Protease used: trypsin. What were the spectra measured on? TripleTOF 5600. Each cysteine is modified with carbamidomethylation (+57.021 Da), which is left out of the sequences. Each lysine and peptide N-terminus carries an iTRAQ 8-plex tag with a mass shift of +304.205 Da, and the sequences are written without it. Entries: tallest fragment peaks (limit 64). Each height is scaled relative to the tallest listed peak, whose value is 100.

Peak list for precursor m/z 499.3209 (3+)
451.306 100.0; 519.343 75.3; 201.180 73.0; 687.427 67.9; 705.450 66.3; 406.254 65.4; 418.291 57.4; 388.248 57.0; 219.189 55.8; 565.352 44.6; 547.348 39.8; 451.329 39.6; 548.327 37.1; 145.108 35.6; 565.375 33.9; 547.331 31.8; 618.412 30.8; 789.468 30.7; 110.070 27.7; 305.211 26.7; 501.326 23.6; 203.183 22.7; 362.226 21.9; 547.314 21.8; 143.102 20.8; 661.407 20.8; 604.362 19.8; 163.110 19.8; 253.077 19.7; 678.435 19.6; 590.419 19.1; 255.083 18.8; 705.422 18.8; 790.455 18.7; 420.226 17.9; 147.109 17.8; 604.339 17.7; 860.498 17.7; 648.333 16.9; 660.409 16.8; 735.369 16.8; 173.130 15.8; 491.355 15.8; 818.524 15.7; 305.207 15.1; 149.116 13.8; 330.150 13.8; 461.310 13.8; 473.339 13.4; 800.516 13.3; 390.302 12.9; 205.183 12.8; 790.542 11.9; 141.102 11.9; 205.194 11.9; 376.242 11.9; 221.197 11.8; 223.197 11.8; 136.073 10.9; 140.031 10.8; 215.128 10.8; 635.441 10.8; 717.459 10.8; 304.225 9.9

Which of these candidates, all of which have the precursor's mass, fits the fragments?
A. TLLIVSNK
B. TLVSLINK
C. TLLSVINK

B, namely TLVSLINK. b and y ions with a match: 5 for A, 8 for B and 6 for C.

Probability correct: 0.99
Peak identities:
m/z 305.211: tag ion
m/z 406.254: b1
m/z 451.329: y1
m/z 491.355: a2
m/z 501.326: b2-H2O
m/z 519.343: b2
m/z 547.348: y2-H2O
m/z 548.327: y2-NH3
m/z 565.352: y2
m/z 590.419: a3
m/z 618.412: b3
m/z 661.407: y3-NH3
m/z 678.435: y3
m/z 687.427: b4-H2O
m/z 705.450: b4
m/z 800.516: b5-H2O
m/z 818.524: b5